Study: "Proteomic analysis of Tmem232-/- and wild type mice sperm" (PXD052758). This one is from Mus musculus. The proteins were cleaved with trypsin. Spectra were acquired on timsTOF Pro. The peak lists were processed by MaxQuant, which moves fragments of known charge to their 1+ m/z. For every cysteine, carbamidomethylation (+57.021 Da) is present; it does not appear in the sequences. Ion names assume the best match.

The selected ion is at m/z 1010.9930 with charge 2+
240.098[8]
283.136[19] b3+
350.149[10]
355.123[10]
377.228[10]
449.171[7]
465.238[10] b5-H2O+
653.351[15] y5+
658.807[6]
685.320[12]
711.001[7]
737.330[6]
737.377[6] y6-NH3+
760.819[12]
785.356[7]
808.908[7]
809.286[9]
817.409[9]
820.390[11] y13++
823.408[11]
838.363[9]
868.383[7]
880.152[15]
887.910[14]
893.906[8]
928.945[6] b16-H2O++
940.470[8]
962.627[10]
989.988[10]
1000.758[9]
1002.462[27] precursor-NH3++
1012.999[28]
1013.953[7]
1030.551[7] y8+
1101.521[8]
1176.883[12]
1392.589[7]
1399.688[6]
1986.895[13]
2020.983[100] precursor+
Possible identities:
1. PGQVTPNCHYLTYITEK - more likely than not, 75%